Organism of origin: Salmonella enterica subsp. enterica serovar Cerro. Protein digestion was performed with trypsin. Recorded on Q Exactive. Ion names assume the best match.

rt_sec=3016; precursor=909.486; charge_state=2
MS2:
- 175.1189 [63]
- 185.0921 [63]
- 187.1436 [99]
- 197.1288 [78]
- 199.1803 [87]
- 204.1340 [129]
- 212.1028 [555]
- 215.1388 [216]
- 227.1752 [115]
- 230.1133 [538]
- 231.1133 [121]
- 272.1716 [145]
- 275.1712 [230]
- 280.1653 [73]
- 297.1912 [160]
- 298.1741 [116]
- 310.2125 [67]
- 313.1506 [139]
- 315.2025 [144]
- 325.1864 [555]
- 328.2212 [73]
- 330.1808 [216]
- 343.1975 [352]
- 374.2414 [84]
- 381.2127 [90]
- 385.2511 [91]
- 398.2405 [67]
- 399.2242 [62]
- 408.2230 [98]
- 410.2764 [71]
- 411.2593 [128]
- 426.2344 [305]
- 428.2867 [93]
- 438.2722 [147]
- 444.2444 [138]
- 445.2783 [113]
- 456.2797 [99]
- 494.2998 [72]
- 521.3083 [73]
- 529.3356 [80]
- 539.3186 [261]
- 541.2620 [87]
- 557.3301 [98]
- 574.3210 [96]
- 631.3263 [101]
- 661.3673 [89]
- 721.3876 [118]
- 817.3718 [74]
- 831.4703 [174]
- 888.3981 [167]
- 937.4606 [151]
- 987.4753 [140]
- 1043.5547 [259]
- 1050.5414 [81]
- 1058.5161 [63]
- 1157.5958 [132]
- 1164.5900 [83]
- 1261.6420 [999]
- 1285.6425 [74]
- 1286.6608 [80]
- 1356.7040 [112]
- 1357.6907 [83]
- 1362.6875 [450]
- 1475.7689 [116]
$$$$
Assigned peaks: 204.1340 is y(2) +GK | 275.1712 is y(3) +A | 374.2414 is y(4) +V | 445.2783 is y(5) +A | 574.3210 is y(6) +E | 721.3876 is y(7) +F | 937.4606 is y(9) +SE | 1050.5414 is y(10) +L | 1164.5900 is y(11) +N | 1261.6420 is y(12) +P | 631.3263 is y(12)^2 | 1362.6875 is y(13) +T | 1475.7689 is y(14) +L | 230.1133 is b(3) +GAT | 343.1975 is b(4) +L | 456.2797 is b(5) +L | 557.3301 is b(6) +T | 212.1028 is b(3)-18 | 325.1864 is b(4)-18 | 438.2722 is b(5)-18 | 539.3186 is b(6)-18 | 315.2025 is a(4) | 428.2867 is a(5) | 529.3356 is a(6) | 187.1436 is TL-28 internal | 197.1288 is TL-18 internal | 199.1803 is LL-28 internal | 215.1388 is TL internal | 227.1752 is LL internal | 310.2125 is TLL-18 internal | 313.1506 is TPN internal | 328.2212 is TLL internal | 426.2344 is LTPN internal | 541.2620 is PNLSE internal
Proposed sequence: GATLLTPNLSEFEAVAGK (99%)
Calculated mass: 1816.9571 Da | Bonds covered: 13 of 17 | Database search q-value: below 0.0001